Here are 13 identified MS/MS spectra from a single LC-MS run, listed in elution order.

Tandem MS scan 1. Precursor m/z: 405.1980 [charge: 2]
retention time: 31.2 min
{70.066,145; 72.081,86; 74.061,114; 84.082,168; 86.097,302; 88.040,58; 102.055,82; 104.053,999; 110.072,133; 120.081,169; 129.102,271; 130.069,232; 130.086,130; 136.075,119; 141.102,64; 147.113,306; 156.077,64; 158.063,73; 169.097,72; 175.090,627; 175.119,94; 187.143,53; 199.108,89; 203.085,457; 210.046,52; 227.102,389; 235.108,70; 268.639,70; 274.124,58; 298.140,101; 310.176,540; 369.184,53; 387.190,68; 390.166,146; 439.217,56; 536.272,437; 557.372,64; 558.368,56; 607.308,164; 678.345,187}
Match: MAAPEYK 99%
Source protein: transketolase (tkt-1, O17759); Residues: 302-308
Peak assignments: 147.113: y1 | 310.176: y2 | 439.217: y3 | 536.272: y4 | 268.639: y4++ | 607.308: y5 | 678.345: y6 | 203.085: b2 | 274.124: b3 | 129.102: y1-H2O | 130.086: y1-NH3 | 175.090: a2 | 141.102: internal-AP-CO | 169.097: internal-AP | 199.108: internal-PE-CO | 227.102: internal-PE | 298.140: internal-APE | 390.166: internal-PEY | 70.066: immonium P | 84.082: immonium K-NH3 | 102.055: immonium E | 104.053: immonium M | 136.075: immonium Y

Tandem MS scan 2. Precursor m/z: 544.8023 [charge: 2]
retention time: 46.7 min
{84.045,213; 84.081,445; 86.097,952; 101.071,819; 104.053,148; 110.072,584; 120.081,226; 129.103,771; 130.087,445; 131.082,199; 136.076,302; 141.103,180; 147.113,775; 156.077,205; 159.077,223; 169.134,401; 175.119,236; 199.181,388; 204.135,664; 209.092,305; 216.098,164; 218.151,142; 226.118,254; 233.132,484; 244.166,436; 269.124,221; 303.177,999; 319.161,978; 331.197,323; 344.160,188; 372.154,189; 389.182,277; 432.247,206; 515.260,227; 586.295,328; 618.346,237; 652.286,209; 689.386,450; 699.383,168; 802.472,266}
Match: ASQLASSISPK 99%
Source protein: Peroxisome assembly protein 12 (prx-12, Q19189); Residues: 7-17
Peak assignments: 147.113: y1 | 244.166: y2 | 331.197: y3 | 618.346: y6 | 689.386: y7 | 802.472: y8 | 159.077: b2 | 129.103: y1-H2O | 130.087: y1-NH3 | 269.124: b3-H2O | 131.082: a2 | 84.045: immonium Q-NH3 | 84.081: immonium K-NH3 | 86.097: immonium L/I | 101.071: immonium Q

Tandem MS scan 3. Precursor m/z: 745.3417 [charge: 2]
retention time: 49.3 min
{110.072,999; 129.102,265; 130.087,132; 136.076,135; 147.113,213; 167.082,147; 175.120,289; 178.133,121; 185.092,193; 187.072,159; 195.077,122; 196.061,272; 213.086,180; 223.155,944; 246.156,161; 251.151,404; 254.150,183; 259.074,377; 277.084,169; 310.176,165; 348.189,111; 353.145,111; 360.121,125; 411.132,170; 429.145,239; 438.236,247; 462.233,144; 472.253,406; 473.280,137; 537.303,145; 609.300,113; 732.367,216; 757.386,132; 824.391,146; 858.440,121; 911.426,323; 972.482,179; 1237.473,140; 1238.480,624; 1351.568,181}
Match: ADTTENTGYVGAYK 90%
Source protein: Tubulin polymerization-promoting protein homolog (tppp-1, P91127); Residues: 156-169
Peak assignments: 147.113: y1 | 310.176: y2 | 438.236: y4 | 537.303: y5 | 757.386: y7 | 858.440: y8 | 972.482: y9 | 187.072: b2 | 129.102: y1-H2O | 130.087: y1-NH3 | 136.076: immonium Y

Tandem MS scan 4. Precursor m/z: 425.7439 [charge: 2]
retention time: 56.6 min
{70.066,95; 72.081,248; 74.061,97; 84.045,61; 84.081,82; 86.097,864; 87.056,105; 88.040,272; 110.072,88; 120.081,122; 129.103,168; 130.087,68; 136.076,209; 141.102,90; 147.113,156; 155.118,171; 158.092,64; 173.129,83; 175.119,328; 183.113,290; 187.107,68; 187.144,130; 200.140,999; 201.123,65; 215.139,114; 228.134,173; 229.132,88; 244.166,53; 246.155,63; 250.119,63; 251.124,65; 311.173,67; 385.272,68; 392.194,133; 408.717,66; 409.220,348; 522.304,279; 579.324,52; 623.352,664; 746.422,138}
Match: NLTIYAR 99%
Source protein: Intermediate filament protein ifb-1 (ifb-1, Q19289); Residues: 533-539
Peak assignments: 175.119: y1 | 246.155: y2 | 409.220: y3 | 522.304: y4 | 623.352: y5 | 228.134: b2 | 158.092: y1-NH3 | 229.132: y2-NH3 | 392.194: y3-NH3 | 311.173: b3-H2O | 87.056: a1 | 200.140: a2 | 187.144: internal-LT-CO | 215.139: internal-LT | 74.061: immonium T | 86.097: immonium L/I | 136.076: immonium Y

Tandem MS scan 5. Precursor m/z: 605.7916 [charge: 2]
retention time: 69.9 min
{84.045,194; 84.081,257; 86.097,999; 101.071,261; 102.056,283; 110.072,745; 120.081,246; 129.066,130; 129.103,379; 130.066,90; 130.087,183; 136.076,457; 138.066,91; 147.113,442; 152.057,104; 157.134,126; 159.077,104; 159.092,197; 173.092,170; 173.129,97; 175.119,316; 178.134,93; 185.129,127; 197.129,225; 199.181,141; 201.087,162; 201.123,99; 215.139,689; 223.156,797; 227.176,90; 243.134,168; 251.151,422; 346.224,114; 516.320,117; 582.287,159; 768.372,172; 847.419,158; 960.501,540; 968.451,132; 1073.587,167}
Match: EIAEWGNTYK 90%
Source protein: Spondin-1 (spon-1, Q19305); Residues: 252-261
Peak assignments: 147.113: y1 | 582.287: y5 | 768.372: y6 | 968.451: y8 | 243.134: b2 | 129.103: y1-H2O | 130.087: y1-NH3 | 102.056: a1 | 215.139: a2 | 84.045: immonium E-H2O | 84.081: immonium K-NH3 | 86.097: immonium L/I | 136.076: immonium Y | 159.092: immonium W

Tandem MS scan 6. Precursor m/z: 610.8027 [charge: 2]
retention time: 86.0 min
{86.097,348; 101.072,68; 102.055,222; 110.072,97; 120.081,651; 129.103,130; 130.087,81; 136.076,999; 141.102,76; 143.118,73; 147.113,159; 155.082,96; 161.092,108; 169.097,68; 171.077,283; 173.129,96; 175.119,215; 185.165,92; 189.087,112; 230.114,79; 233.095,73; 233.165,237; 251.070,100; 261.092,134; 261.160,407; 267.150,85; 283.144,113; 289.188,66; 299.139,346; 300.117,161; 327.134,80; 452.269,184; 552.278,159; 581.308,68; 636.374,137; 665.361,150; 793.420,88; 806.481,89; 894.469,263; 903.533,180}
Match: YYTQITFER 99%
Source protein: PCI domain-containing protein (rpn-5, Q19324); Residues: 395-403
Peak assignments: 175.119: y1 | 552.278: y4 | 665.361: y5 | 793.420: y6 | 894.469: y7 | 327.134: b2 | 299.139: a2 | 230.114: internal-TQ | 86.097: immonium L/I | 101.072: immonium Q | 102.055: immonium E | 120.081: immonium F | 136.076: immonium Y

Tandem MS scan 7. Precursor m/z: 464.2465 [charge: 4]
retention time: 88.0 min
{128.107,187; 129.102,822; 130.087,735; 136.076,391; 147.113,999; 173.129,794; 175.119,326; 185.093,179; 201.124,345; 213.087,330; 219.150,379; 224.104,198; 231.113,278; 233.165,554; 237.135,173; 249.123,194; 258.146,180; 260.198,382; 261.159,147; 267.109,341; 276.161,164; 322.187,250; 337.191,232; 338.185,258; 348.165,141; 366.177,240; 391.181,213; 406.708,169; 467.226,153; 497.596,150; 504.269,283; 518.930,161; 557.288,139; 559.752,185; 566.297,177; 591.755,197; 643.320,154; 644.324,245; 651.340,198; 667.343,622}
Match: VTVHEVFQADHM(ox)AILK 90%
Source protein: PhosphoLipase A2 Group (plag-15, Q21515); Residues: 386-401
Peak assignments: 147.113: y1 | 260.198: y2 | 518.930: y13+++ | 201.124: b2 | 566.297: b5 | 129.102: y1-H2O | 130.087: y1-NH3 | 173.129: a2 | 338.185: internal-TVH | 348.165: internal-VHE-H2O | 366.177: internal-VHE | 467.226: internal-TVHE

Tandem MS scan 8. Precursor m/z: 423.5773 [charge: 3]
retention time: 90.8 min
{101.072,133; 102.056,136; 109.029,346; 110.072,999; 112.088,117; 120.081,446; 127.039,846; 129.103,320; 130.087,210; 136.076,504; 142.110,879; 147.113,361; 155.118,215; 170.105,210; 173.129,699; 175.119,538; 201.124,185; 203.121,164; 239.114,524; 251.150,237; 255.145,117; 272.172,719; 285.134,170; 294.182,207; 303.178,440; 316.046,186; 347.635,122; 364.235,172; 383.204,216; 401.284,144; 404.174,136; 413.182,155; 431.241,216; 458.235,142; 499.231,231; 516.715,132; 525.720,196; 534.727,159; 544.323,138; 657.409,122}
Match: HTPYILLHFK 99%
Source protein: NEDD8-activating enzyme E1 regulatory subunit (ula-1, Q18217); Residues: 208-217
Peak assignments: 147.113: y1 | 294.182: y2 | 431.241: y3 | 544.323: y4 | 657.409: y5 | 239.114: b2 | 499.231: b4 | 129.103: y1-H2O | 130.087: y1-NH3 | 364.235: internal-LLH | 110.072: immonium H | 120.081: immonium F | 136.076: immonium Y

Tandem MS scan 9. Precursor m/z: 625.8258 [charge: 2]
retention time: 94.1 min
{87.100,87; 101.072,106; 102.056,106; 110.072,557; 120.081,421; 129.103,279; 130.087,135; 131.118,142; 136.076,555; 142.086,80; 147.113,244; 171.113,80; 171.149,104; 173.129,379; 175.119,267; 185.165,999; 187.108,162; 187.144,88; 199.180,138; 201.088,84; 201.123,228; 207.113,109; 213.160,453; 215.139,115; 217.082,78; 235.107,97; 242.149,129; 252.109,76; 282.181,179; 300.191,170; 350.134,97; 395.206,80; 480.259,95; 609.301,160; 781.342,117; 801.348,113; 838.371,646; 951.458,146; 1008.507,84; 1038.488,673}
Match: LVSLGGDEFGTR 99%
Source protein: Arginyl-tRNA--protein transferase 1 (ate-1, P90914); Residues: 240-251
Peak assignments: 175.119: y1 | 480.259: y4 | 609.301: y5 | 781.342: y7 | 838.371: y8 | 951.458: y9 | 1038.488: y10 | 213.160: b2 | 300.191: b3 | 282.181: b3-H2O | 185.165: a2 | 171.113: internal-LG | 173.129: internal-SL-CO | 187.108: internal-VS | 201.123: internal-SL | 102.056: immonium E | 120.081: immonium F

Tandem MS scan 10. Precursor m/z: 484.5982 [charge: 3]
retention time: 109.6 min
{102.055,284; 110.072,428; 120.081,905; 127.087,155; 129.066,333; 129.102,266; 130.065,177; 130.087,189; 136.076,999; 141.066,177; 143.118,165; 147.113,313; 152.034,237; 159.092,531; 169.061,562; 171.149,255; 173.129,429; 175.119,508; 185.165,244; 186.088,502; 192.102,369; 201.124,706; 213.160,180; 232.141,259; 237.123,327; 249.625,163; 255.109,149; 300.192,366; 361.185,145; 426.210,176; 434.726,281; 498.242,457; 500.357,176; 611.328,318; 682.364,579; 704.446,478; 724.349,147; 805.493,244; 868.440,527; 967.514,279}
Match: GQSLVVWAIHEGR 99%
Source protein: glutamate synthase (NADH) (CELE_W07E11.1, K8F7V7); Residues: 2140-2152
Peak assignments: 175.119: y1 | 232.141: y2 | 361.185: y3 | 498.242: y4 | 249.625: y4++ | 611.328: y5 | 682.364: y6 | 868.440: y7 | 434.726: y7++ | 967.514: y8 | 186.088: b2 | 426.210: y7-NH3++ | 169.061: b2-NH3 | 255.109: b3-H2O | 173.129: internal-SL-CO | 185.165: internal-LV-CO | 201.124: internal-SL | 213.160: internal-LV | 300.192: internal-SLV | 102.055: immonium E | 110.072: immonium H | 159.092: immonium W

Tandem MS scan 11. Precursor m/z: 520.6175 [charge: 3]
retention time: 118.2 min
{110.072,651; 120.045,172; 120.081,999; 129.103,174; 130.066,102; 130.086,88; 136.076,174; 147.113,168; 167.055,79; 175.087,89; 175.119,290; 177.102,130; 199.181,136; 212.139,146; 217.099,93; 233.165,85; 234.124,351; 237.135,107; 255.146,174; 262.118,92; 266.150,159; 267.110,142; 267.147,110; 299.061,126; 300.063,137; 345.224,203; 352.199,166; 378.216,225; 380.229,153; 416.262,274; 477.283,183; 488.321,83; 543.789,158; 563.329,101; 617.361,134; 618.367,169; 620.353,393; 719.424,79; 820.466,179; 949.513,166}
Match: NFLVHETVGFAGIR 99%
Source protein: Protein disulfide-isomerase (pdi-3, G5ED07); Residues: 226-239
Peak assignments: 175.119: y1 | 345.224: y3 | 416.262: y4 | 563.329: y5 | 620.353: y6 | 719.424: y7 | 820.466: y8 | 949.513: y9 | 543.789: y10++ | 262.118: b2 | 234.124: a2 | 237.135: internal-VH | 267.110: internal-HE | 110.072: immonium H | 120.081: immonium F

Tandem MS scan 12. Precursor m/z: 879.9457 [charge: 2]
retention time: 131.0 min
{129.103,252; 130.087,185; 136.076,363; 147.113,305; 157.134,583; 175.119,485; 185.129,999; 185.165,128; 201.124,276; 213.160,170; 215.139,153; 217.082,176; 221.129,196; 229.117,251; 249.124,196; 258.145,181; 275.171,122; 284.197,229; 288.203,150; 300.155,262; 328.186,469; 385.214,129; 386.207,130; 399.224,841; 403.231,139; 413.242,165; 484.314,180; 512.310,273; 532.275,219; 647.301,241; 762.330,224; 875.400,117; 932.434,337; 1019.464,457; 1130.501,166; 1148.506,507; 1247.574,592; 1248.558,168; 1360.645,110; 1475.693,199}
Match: ALVDIVESGLDDEQQK 99%
Source protein: Splicing factor 3B subunit 1 domain-containing protein (sftb-1, G5EEQ8); Residues: 703-718
Peak assignments: 147.113: y1 | 275.171: y2 | 403.231: y3 | 532.275: y4 | 647.301: y5 | 762.330: y6 | 875.400: y7 | 932.434: y8 | 1019.464: y9 | 1148.506: y10 | 1247.574: y11 | 1360.645: y12 | 1475.693: y13 | 185.129: b2 | 284.197: b3 | 399.224: b4 | 512.310: b5 | 129.103: y1-H2O | 130.087: y1-NH3 | 258.145: y2-NH3 | 386.207: y3-NH3 | 1130.501: y10-H2O | 157.134: a2 | 484.314: a5 | 185.165: internal-LV-CO | 201.124: internal-DI-CO | 213.160: internal-LV | 217.082: internal-ES | 229.117: internal-DI | 328.186: internal-LVD

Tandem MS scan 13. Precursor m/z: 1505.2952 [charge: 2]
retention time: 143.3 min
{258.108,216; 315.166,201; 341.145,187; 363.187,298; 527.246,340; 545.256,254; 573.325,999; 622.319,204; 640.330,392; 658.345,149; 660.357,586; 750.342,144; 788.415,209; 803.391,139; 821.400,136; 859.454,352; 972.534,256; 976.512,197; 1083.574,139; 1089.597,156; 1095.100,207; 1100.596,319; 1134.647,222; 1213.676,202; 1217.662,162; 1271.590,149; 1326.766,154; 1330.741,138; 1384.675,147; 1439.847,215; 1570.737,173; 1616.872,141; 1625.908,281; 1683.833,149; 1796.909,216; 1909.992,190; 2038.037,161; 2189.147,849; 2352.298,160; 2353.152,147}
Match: SVQETLYPSEHIADLLIQLAQSPLSEK 99%
Peak assignments: 363.187: y3 | 573.325: y5 | 660.357: y6 | 788.415: y7 | 859.454: y8 | 972.534: y9 | 1100.596: y10 | 1213.676: y11 | 1326.766: y12 | 1439.847: y13 | 1625.908: y15 | 1095.100: y20++ | 315.166: b3 | 545.256: b5 | 658.345: b6 | 821.400: b7 | 1271.590: b11 | 1384.675: b12 | 1570.737: b14 | 1683.833: b15 | 1796.909: b16 | 1909.992: b17 | 2038.037: b18 | 1083.574: y10-NH3 | 527.246: b5-H2O | 640.330: b6-H2O | 803.391: b7-H2O | 258.108: internal-QE

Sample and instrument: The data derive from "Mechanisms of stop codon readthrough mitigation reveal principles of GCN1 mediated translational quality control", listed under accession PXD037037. The study covers Caenorhabditis elegans and Homo sapiens. Proteolytic enzyme: trypsin. Instrument: Q Exactive HF; fragmentation: HCD.